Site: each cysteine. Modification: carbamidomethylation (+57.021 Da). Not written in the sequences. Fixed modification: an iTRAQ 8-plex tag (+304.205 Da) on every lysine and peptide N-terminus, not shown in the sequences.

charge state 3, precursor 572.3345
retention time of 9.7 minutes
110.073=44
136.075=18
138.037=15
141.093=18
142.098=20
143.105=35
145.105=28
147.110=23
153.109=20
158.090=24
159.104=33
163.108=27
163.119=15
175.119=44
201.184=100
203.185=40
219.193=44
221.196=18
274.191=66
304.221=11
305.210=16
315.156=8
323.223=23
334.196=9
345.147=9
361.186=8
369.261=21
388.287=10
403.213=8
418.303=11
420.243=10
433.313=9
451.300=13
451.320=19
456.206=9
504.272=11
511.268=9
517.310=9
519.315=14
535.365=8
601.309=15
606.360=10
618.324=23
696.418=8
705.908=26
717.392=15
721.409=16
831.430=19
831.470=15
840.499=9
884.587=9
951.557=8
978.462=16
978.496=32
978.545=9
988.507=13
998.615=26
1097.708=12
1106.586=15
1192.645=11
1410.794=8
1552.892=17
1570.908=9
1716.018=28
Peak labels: y(2) 274.19 | y(1) 175.12 | y(8) 978.50 | b(3) 998.62 | y(1)-17 158.09 | y(5) 618.32 | b(1)^2 369.26 | y(7) 831.43 | b(7)^2 721.41 | y(6) 717.39 | b(4) 1097.71 | y(4) 504.27 | b(5)^2 606.36 | b(2) 884.59 | int(FNV) 361.19
Match: KFNVNTEVR
Match probability: 0.99
Calculated monoisotopic mass: 1713.9987 Da; Precursor error: -9.9 ppm; Share of listed intensity explained: 27%; Cleavages seen: 7 of 8; Source protein: Ketose-bisphosphate aldolase class-II family protein (DS421_19g645800, A0A6B9V6H0); Protein's organism: Arachis hypogaea; Order not fixed by the main ion series: T6-E7

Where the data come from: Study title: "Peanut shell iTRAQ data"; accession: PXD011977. The sample derives from Arachis hypogaea. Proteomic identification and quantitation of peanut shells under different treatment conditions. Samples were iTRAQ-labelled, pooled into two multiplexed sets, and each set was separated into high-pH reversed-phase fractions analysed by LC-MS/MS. Recorded for this sample: run type: fraction series; material: shell; extract: high-pH reversed-phase peptide fraction; itraq channels: mixed treatment conditions. The protein sample was treated with trypsin for digestion. Acquisition instrument: TripleTOF 5600.